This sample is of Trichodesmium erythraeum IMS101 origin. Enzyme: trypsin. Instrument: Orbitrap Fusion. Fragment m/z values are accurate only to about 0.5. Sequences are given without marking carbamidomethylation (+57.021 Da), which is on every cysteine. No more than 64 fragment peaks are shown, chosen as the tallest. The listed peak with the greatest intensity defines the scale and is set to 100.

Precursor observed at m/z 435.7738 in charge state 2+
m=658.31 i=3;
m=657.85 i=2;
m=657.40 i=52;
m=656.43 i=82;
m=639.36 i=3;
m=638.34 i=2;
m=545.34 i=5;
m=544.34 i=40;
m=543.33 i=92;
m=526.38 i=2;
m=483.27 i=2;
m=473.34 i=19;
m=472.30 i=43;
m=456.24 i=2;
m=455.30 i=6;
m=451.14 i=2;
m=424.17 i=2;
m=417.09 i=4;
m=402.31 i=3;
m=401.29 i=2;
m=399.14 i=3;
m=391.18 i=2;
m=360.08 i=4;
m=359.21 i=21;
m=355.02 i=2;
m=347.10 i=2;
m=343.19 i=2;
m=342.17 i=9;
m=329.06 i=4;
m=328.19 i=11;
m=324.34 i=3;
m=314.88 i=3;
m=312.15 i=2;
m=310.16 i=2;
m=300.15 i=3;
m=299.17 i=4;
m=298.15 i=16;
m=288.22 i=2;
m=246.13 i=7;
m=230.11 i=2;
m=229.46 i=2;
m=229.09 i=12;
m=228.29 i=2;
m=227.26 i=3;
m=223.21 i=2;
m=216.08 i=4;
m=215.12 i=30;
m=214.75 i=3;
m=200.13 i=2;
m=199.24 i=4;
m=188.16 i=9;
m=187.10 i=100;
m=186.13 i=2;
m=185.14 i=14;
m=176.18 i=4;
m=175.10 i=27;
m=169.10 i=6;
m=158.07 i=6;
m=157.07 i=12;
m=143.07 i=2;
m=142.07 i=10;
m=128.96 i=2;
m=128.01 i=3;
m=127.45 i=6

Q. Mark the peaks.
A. 175.10 is y1 +R, 246.13 is y2 +A, 359.21 is y3 +L, 472.30 is y4 +L, 543.33 is y5 +A, 656.43 is y6 +L, 215.12 is b2 +DV, 328.19 is b3 +L, 399.14 is b4 +A, 157.07 is y1-H2O, 229.09 is y2-NH3, 342.17 is y3-NH3, 455.30 is y4-NH3, 639.36 is y6-NH3, 310.16 is b3-H2O, 187.10 is a2, 360.08 is y3 13C, 456.24 is y4-NH3 13C, 544.34 is y5 13C

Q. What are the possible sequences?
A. DVLALLAR - 99%

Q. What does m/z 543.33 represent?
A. m/z 543.33 is assigned as y5, that is, the last 5 residues (ALLAR), charge 1+.